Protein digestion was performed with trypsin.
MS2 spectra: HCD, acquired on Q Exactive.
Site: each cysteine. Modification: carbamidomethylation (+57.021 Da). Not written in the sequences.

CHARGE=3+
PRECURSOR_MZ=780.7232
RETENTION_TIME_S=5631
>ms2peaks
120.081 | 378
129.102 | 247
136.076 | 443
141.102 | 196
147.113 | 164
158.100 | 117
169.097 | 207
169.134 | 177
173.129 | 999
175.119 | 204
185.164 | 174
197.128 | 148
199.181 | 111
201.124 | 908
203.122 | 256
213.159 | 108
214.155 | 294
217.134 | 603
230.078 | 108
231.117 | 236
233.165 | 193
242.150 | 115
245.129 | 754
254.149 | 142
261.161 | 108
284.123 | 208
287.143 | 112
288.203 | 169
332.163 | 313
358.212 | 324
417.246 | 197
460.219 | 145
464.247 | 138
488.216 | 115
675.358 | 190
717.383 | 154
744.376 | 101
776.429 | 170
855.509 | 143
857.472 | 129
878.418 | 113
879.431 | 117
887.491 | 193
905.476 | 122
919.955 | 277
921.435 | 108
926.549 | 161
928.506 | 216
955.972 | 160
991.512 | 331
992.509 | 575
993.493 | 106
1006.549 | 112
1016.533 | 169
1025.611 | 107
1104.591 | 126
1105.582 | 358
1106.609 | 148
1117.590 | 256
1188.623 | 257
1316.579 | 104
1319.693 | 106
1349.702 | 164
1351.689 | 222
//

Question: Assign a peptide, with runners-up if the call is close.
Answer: TVMVAPADGFYATEGLGKDEIR
Probability: 0.99

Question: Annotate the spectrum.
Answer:
| m/z | ion |
|---|---|
| 120.081 | F immonium |
| 136.076 | Y immonium |
| 173.129 | a2 |
| 175.119 | y1 |
| 201.124 | b2 |
| 284.123 | int. PAD |
| 288.203 | y2 |
| 332.163 | b3 |
| 417.246 | y3 |
| 488.216 | int. PADGF |
| 717.383 | y6 |
| 887.491 | y8 |
| 919.955 | y17 2+ |
| 1016.533 | y9 |
| 1117.590 | y10 |
| 1188.623 | y11 |
| 1351.689 | y12 |

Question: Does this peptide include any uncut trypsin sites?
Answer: Missed cleavages: 1; C-terminal to K18.